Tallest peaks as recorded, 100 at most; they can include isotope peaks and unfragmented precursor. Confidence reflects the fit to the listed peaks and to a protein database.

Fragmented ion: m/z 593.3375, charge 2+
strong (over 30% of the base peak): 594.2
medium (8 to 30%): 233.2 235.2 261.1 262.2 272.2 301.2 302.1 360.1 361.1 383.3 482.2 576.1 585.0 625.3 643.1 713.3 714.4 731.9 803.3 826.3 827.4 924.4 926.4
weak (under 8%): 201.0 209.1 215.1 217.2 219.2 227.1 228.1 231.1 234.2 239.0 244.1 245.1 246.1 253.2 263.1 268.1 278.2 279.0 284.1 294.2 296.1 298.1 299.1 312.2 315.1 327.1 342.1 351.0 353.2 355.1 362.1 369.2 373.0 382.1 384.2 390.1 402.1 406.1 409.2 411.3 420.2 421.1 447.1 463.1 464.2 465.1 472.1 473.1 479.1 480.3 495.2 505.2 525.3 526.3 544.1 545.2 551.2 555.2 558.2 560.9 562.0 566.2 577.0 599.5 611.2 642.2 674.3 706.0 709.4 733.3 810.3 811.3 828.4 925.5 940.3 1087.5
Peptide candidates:
- M[Oxidation]LVIAGLGNPGK (confidence 99%)
Formula: C52H92N14O15S
Calculated monoisotopic mass: 1184.6587 Da
Share of listed intensity explained: 17%
Cleavages seen: 6 of 11
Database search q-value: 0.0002
Protein: Peptidyl-tRNA hydrolase (pth, P37470)
Species: Bacillus subtilis
Neutral mass: 1184.660 Da
Stretches of unproven order: M1-L2, G6-L7, G8-N9, P10-K12
Labelled peaks: 233.2 = a2, 261.1 = b2, 301.2 = y3, 342.1 = b3-H2O, 360.1 = b3, 472.1 = y5, 473.1 = b4, 544.1 = b5, 642.2 = y7, 713.3 = y8, 826.3 = y9

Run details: Sample organism: Bacillus subtilis subsp. subtilis NCIB 3610 = ATCC 6051 = DSM 10. Recorded for this sample: strain: NCIB 3610; material: pellicle biofilm cells; time: 32 h. Enzyme used for proteolysis: trypsin. Dissociation method: HCD. MS2 resolution: low (0.5 m/z tolerance).